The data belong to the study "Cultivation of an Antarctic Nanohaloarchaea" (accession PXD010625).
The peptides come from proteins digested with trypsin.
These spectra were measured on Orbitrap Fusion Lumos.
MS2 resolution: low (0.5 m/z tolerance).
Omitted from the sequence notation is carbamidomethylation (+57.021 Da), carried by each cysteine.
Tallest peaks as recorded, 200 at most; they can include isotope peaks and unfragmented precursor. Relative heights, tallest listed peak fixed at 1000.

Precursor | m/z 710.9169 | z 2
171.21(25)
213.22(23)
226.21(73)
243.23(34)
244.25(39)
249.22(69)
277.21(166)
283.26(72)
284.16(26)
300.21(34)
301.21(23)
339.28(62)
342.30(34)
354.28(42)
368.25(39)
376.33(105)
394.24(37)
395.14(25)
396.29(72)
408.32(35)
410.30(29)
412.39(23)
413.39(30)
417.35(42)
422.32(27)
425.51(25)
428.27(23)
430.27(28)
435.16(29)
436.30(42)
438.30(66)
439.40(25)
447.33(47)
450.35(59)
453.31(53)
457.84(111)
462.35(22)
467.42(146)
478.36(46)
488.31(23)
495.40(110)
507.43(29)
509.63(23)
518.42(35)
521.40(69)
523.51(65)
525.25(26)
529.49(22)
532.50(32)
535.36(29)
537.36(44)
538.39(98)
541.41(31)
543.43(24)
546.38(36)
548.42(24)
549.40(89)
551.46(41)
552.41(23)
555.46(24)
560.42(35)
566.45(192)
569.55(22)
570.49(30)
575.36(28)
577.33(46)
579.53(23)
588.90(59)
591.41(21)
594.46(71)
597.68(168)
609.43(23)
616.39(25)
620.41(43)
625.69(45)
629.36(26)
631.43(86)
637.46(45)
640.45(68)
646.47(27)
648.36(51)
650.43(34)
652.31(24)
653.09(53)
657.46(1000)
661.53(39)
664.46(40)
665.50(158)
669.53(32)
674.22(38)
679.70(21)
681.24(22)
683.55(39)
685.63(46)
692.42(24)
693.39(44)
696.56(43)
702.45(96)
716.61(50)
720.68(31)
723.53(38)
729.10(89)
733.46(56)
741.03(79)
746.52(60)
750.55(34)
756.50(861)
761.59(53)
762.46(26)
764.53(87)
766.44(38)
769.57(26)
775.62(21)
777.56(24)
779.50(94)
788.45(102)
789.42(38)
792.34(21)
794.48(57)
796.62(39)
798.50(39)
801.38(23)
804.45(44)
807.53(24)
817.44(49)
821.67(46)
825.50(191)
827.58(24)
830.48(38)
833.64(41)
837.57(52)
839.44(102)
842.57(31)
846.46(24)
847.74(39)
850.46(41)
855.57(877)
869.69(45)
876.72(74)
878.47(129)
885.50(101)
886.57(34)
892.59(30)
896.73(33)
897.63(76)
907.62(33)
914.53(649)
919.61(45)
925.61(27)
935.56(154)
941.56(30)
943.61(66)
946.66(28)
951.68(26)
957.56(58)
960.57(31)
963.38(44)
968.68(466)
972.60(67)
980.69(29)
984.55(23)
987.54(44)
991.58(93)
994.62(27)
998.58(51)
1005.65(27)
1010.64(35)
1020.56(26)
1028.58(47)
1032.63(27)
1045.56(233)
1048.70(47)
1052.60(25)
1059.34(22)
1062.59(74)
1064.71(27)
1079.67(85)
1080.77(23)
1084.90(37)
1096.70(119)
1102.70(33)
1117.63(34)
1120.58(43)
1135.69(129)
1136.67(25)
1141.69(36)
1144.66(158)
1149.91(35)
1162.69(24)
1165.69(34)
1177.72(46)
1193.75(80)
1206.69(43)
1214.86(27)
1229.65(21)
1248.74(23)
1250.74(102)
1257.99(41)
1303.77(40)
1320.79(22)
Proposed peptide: VAGPQLVVPISNAR (confidence 0.99)
PTMs: none | Molecular formula: C63H109N19O18 | Calculated monoisotopic mass: 1419.8198 Da | Error: -0.4 ppm | Intensity explained: 35% | Order not fixed by the main ion series: V1-A2, S11-R14
Marked peaks: [(171.21, "b(2)"), (436.30, "b(5)-NH3"), (447.33, "y(4)"), (453.31, "b(5)"), (538.39, "a(6)"), (548.42, "b(6)-H2O"), (549.40, "b(6)-NH3"), (560.42, "y(5)"), (566.45, "b(6)"), (597.68, "y(11)^2"), (657.46, "y(6)"), (665.50, "b(7)"), (746.52, "b(8)-H2O"), (756.50, "y(7)"), (764.53, "b(8)"), (837.57, "y(8)-H2O"), (855.57, "y(8)"), (968.68, "y(9)"), (1079.67, "y(10)-NH3"), (1080.77, "y(10)-NH3+i"), (1096.70, "y(10)"), (1193.75, "y(11)"), (1250.74, "y(12)")]